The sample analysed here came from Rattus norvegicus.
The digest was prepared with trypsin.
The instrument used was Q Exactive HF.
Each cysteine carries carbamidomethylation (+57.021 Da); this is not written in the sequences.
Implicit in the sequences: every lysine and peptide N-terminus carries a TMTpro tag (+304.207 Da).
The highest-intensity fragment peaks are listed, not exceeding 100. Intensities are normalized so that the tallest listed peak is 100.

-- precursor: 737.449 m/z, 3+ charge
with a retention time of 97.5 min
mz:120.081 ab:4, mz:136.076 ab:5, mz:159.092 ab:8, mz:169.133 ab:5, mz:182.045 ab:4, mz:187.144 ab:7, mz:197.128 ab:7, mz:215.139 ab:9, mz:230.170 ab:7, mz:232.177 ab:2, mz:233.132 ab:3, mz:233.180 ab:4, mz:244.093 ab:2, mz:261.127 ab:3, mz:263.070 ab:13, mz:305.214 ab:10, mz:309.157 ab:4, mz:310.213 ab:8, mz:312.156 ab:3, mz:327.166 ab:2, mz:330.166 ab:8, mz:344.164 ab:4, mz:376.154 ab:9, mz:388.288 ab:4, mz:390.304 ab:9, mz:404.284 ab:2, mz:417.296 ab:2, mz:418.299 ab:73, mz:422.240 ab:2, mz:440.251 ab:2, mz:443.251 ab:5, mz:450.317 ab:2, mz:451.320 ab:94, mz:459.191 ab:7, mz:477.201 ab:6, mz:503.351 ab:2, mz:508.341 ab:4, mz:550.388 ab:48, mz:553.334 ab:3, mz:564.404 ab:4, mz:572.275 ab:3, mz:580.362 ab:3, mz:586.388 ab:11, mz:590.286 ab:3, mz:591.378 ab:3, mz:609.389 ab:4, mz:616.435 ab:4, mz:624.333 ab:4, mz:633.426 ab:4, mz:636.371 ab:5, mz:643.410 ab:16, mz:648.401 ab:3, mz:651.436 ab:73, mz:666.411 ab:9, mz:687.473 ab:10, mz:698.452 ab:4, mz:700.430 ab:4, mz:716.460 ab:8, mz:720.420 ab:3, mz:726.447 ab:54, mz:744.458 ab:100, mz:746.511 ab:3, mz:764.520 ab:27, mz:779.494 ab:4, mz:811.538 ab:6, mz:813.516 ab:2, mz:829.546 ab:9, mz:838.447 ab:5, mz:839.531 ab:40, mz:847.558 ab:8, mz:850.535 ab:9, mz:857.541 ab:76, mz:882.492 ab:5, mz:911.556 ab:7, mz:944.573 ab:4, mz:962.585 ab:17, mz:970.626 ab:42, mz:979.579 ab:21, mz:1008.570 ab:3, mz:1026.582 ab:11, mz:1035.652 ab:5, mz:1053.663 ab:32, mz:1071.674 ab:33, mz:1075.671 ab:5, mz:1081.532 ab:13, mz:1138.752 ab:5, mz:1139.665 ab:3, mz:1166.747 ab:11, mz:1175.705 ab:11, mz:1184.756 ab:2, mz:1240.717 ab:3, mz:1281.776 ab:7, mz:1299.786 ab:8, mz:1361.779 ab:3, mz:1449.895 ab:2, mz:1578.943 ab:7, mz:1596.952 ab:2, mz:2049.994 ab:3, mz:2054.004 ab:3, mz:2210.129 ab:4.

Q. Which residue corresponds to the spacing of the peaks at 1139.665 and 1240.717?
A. Here the gap is 101.052, a match for threonine (T) with its residue mass of 101.048.

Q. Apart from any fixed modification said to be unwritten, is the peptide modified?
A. Affirmative: oxidation on M11.

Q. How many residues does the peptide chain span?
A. Peptide length = 15 residues.

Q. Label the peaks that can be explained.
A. 451.320: y1 +K, 550.388: y2 +V, 651.436: y3 +T, 764.520: y4 +L, 911.556: y5 +M(ox), 1026.582: y6 +D, 1139.665: y7 +L, 1240.717: y8 +T, 418.299: b1 +I, 586.388: b3 +PA, 643.410: b4 +G, 744.458: b5 +T, 857.541: b6 +I, 970.626: b7 +L, 1071.674: b8 +T, 1184.756: b9 +L, 1299.786: b10 +D, 633.426: y3-H2O, 746.511: y4-H2O, 847.558: y5-CH4SO, 962.585: y6-CH4SO, 1008.570: y6-H2O, 1075.671: y7-CH4SO, 726.447: b5-H2O, 839.531: b6-H2O, 1053.663: b8-H2O, 1166.747: b9-H2O, 1281.776: b10-H2O, 1596.952: b13-CH4SO, 390.304: a1, 716.460: a5, 829.546: a6, 187.144: internal TI-CO, 197.128: internal TI-H2O, 215.139: internal TI, 233.132: internal M(ox)L-CO, 261.127: internal M(ox)L, 263.070: internal DM(ox), 312.156: internal TLD-H2O, 327.166: internal PAGT, 330.166: internal TLD, 376.154: internal LDM(ox), 440.251: internal PAGTI, 443.251: internal LTLD, 477.201: internal TLDM(ox), 553.334: internal PAGTIL, 305.214: whole tag

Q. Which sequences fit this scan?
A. IPAGTILTLDM(ox)LTVK (high)

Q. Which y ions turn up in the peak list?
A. y1, y2, y3, y4, y5, y6, y7 and y8.

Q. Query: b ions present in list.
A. b1, b3, b4, b5, b6, b7, b8, b9 and b10.

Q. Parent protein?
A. N-acetylneuraminate-9-phosphate synthase (Nans, A0A8I6GKW3), residues 301 to 315 (not unique: other genes encoding it, 1).

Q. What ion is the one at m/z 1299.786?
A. Ion b10 is the peak at m/z 1299.786: the first 10 residues (IPAGTILTLD), charge 1+.